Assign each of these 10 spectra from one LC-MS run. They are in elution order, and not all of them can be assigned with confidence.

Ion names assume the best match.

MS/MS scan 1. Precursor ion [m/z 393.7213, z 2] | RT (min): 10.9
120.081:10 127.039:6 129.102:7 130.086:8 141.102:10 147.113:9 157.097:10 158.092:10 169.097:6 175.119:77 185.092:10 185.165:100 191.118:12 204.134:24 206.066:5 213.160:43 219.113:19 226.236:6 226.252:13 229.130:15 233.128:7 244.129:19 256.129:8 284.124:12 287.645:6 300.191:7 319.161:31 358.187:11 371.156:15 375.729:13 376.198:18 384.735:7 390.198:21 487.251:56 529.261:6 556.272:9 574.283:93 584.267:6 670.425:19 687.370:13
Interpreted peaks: 147.11 = y1 | 319.16 = y2 | 390.20 = y3 | 487.25 = y4 | 244.13 = y4++ | 574.28 = y5 | 287.65 = y5++ | 687.37 = y6 | 213.16 = b2 | 300.19 = b3 | 129.10 = y1-H2O | 130.09 = y1-NH3 | 556.27 = y5-H2O | 185.17 = a2 | 141.10 = PA-CO internal | 157.10 = SP-CO internal | 169.10 = PA internal | 185.09 = SP internal | 256.13 = SPA internal
Candidate peptides: {"VLSPAD(+57.02)K": "fair"}

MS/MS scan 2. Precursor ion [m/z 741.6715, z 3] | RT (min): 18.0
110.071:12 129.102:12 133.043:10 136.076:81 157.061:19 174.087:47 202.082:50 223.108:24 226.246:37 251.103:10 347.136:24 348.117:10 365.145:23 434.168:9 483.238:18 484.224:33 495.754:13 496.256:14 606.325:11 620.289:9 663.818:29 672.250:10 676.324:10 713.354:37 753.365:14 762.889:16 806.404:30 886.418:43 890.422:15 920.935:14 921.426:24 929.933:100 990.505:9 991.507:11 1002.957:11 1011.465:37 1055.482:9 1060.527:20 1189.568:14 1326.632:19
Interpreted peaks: 753.37 = y6 | 890.42 = y7 | 1060.53 = y9 | 1189.57 = y10 | 1326.63 = y11 | 663.82 = y11++ | 713.35 = y12++ | 762.89 = y13++ | 806.40 = y14++ | 886.42 = y15++ | 929.93 = y16++ | 620.29 = y16+++ | 1011.47 = y17++ | 202.08 = b2 | 365.15 = b3 | 129.10 = y1-H2O | 920.94 = y16-H2O++ | 921.43 = y16-NH3++ | 1002.96 = y17-NH3++ | 347.14 = b3-H2O | 348.12 = b3-NH3 | 434.17 = b4-H2O | 174.09 = a2 | 223.11 = SY-CO internal | 251.10 = SY internal | 110.07 = imm H | 133.04 = imm C(cam) | 136.08 = imm Y
Candidate peptides: {"NSYSC(+57.02)SVVHEGLHNHH(+15.99)TTK": "speculative", "NSYSC(+57.02)SVVHEGLHNH(+15.99)HTTK": "speculative"}

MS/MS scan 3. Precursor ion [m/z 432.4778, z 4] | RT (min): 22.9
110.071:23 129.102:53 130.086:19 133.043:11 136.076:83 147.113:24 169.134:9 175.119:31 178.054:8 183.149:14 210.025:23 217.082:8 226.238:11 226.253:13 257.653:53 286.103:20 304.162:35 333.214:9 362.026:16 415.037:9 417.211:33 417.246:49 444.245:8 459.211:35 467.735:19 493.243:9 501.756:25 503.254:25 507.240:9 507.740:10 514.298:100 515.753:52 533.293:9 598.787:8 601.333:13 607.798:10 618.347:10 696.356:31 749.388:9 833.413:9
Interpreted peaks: 175.12 = y1 | 304.16 = y2 | 417.25 = y3 | 514.30 = y4 | 257.65 = y4++ | 601.33 = y5 | 598.79 = b10-NH3++ | 133.04 = imm C(cam)
Candidate peptides: {"(+57.02)-C(+57.02)KVNNKDLPSPIER": "speculative"}

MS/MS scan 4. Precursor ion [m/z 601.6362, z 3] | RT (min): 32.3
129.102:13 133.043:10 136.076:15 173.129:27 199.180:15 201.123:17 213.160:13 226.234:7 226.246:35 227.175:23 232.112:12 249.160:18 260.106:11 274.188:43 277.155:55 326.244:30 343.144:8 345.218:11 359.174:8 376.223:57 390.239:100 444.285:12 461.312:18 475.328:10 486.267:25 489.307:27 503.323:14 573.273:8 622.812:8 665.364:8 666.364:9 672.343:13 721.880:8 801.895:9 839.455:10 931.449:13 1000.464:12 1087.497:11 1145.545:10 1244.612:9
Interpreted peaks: 1145.55 = y10 | 573.27 = y10++ | 1244.61 = y11 | 622.81 = y11++ | 672.34 = y12++ | 721.88 = y13++ | 801.90 = y14++ | 201.12 = b2 | 343.14 = b3-H2O | 173.13 = a2 | 133.04 = imm C(cam)
Candidate peptides: {"VTC(+57.02)VVVDISKDDPEVQ": "tentative"}

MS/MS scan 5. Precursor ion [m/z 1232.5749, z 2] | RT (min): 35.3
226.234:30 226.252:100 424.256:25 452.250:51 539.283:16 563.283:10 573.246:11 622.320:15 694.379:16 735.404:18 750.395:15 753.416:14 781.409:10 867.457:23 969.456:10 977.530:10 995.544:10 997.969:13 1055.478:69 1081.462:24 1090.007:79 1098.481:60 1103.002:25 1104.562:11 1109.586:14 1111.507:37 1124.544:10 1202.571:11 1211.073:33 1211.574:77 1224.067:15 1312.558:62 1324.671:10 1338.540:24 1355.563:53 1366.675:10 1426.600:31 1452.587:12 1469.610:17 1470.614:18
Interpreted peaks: 573.25 = y4 | 1098.48 = y8 | 1355.56 = y10 | 1469.61 = y11 | 1111.51 = y19++ | 694.38 = b7 | 781.41 = b8 | 995.54 = b10 | 1109.59 = b11 | 1366.68 = b13 | 1081.46 = y8-NH3 | 1338.54 = y10-NH3 | 1452.59 = y11-NH3 | 1103.00 = y19-NH3++ | 563.28 = b6-H2O | 977.53 = b10-H2O | 753.42 = a8 | 1224.07 = precursor-NH3++ | 452.25 = PSGPI internal | 539.28 = PSGPIS internal | 1470.61 = y11 iso1
Candidate peptides: {"LEPSGPISTINPC(+57.02)PPC(+57.02)K(+43.01)EC(+57.02)HK": "speculative"}

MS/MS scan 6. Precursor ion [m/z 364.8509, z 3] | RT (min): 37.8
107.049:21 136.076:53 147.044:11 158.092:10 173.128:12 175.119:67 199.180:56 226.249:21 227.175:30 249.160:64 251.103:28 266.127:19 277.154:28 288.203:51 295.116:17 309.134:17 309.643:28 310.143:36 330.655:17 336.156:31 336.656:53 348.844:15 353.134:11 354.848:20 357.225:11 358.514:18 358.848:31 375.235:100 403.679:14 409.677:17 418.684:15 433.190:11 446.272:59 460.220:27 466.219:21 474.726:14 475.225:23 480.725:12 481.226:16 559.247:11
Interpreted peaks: 175.12 = y1 | 288.20 = y2 | 375.24 = y3 | 158.09 = y1-NH3 | 357.23 = y3-H2O | 358.85 = precursor-H2O+++
Candidate peptides: {"(+57.02)-NSRSTDSIR": "speculative", "NSRSTD(+57.02)SIR": "speculative"}

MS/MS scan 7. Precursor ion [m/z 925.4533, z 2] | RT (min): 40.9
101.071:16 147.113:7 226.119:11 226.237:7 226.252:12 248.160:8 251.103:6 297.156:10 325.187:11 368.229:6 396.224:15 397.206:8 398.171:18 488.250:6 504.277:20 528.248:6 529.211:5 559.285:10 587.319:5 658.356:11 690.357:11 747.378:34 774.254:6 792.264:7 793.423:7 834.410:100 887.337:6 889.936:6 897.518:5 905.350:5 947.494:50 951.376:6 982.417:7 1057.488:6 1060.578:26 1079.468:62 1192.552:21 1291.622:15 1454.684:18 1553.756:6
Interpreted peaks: 147.11 = y1 | 248.16 = y2 | 982.42 = y8 | 1079.47 = y9 | 1192.55 = y10 | 1291.62 = y11 | 1454.68 = y12 | 1553.76 = y13 | 889.94 = y15++ | 297.16 = b3 | 396.22 = b4 | 559.29 = b5 | 658.36 = b6 | 368.23 = a4 | 325.19 = PQV internal | 488.25 = PQVY internal | 587.32 = PQVYV internal | 101.07 = imm Q
Candidate peptides: {"APQVYVLPPPEEEMTK, carrying a sodium ion in place of a proton (+21.982 Da) at an undetermined site": "good"}

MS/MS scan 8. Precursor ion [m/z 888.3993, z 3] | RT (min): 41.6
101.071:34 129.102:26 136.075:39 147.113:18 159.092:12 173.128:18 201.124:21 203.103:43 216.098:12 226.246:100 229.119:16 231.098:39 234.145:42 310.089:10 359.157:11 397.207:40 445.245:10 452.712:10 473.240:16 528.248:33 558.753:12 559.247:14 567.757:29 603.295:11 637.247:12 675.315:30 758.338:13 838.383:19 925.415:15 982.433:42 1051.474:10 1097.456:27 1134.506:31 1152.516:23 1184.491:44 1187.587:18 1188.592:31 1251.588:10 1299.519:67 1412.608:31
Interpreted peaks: 147.11 = y1 | 234.15 = y2 | 397.21 = y3 | 528.25 = y4 | 675.32 = y5 | 838.38 = y6 | 925.42 = y7 | 982.43 = y8 | 1097.46 = y9 | 1184.49 = y10 | 1299.52 = y11 | 1412.61 = y12 | 231.10 = b2 | 359.16 = b3 | 637.25 = b5 | 1051.47 = b9 | 1152.52 = b10 | 1251.59 = b11 | 129.10 = y1-H2O | 1134.51 = b10-H2O | 567.76 = b10-H2O++ | 203.10 = a2 | 173.13 = TV-CO internal | 201.12 = TV internal | 216.10 = NT internal | 229.12 = LD internal | 101.07 = imm Q | 136.08 = imm Y
Candidate peptides: {"TEQN(+0.98)YKNTATVLDSDGSYFMYSK": "fair", "TEQNYKN(+0.98)TATVLDSDGSYFMYSK": "speculative"}

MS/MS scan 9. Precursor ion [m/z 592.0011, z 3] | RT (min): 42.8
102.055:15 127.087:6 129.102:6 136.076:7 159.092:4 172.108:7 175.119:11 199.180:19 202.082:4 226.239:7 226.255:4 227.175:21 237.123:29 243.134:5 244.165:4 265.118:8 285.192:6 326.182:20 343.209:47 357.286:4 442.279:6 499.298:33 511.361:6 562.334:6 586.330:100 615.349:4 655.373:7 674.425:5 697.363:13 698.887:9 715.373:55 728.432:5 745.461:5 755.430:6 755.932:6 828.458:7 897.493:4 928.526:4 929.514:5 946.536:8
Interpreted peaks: 175.12 = y1 | 343.21 = y3 | 172.11 = y3++ | 442.28 = y4 | 499.30 = y5 | 586.33 = y6 | 715.37 = y7 | 828.46 = y8 | 227.18 = b2 | 511.36 = b4 | 674.43 = b5 | 745.46 = b6 | 946.54 = b8 | 326.18 = y3-NH3 | 697.36 = y7-H2O | 728.43 = b6-NH3 | 928.53 = b8-H2O | 929.51 = b8-NH3 | 199.18 = a2 | 202.08 = SN internal | 243.13 = LE internal | 285.19 = IK(+43.01) internal | 102.06 = imm E | 136.08 = imm Y
Candidate peptides: {"LLIK(+43.01)YASNLESGVPAR": "good"}

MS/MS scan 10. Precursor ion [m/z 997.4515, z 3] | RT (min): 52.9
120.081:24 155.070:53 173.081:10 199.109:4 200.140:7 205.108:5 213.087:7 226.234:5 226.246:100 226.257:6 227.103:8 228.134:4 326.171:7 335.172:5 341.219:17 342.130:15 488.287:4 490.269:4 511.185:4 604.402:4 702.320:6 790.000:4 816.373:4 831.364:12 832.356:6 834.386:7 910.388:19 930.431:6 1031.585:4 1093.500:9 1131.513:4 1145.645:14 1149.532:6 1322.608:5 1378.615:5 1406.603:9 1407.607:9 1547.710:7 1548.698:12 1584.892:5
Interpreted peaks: 702.32 = y6 | 831.36 = y7 | 930.43 = y8 | 1093.50 = y9 | 1547.71 = y13 | 228.13 = b2 | 834.39 = b7 | 1149.53 = b10 | 816.37 = b7-H2O | 1131.51 = b10-H2O | 200.14 = a2 | 342.13 = PED internal | 511.19 = TDFM(+15.99) internal | 120.08 = imm F
Candidate peptides: {"QVTLTC(+57.02)MVTDFM(+15.99)PEDIYVEWTN(-17.03)NGK": "speculative", "QVTLTC(+57.02)MVTDFM(+15.99)PEDIYVEWTNN(-17.03)GK": "speculative"}

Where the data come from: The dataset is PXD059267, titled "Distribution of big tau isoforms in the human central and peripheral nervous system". Organism(s): Homo sapiens. The study maps the distribution of big tau, a longer tau isoform containing exon 4a-long of MAPT, across human central and peripheral nervous tissues by mass spectrometry. These runs analyse tryptic digests of human spinal cord, sciatic nerve and brain tissue to confirm the big tau sequence. Digestion enzyme: trypsin. Spectra from Orbitrap Exploris 480, fragmentation method HCD.